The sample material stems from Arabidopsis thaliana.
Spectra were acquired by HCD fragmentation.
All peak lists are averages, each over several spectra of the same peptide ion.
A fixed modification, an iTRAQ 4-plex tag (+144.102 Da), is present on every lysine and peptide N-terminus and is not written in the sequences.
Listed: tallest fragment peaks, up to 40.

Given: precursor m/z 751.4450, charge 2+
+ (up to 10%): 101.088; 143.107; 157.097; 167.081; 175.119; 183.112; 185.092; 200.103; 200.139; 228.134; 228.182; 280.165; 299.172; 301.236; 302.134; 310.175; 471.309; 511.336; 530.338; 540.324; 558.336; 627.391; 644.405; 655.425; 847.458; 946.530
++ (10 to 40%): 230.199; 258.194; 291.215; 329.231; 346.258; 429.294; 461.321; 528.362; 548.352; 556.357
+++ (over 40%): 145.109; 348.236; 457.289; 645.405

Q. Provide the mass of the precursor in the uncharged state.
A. 1500.875 Da. Working: subtract the proton mass 1.00728 from the m/z, then multiply by 2.

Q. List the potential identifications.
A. LAQVVSDPSLGK
Confidence: high, 99%

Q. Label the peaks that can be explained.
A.
y1 +K: 291.215
y2 +G: 348.236
y3 +L: 461.321
y4 +S: 548.352
y5 +P: 645.405
y7 +SD: 847.458
y8 +V: 946.530
b1 +L: 258.194
b2 +A: 329.231
b3 +Q: 457.289
b4 +V: 556.357
b5 +V: 655.425
y4-H2O: 530.338
y5-H2O: 627.391
a1: 230.199
a2: 301.236
a3: 429.294
a4: 528.362
internal PS-CO: 157.097
internal PS-H2O: 167.081
internal PS: 185.092
internal AQ: 200.103
internal QV-CO: 200.139
internal QV: 228.134
internal AQV: 299.172
internal VSD: 302.134
tag ion: 145.109

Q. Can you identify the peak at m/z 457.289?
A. It is b3 at m/z 457.289: the first 3 residues (LAQ), charge 1+.

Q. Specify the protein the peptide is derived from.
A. Protochlorophyllide reductase C, chloroplastic (PORC, O48741), residues 348 to 359.

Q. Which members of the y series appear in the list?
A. y1, y2, y3, y4, y5, y7 and y8.

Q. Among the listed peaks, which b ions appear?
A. b1, b2, b3, b4 and b5.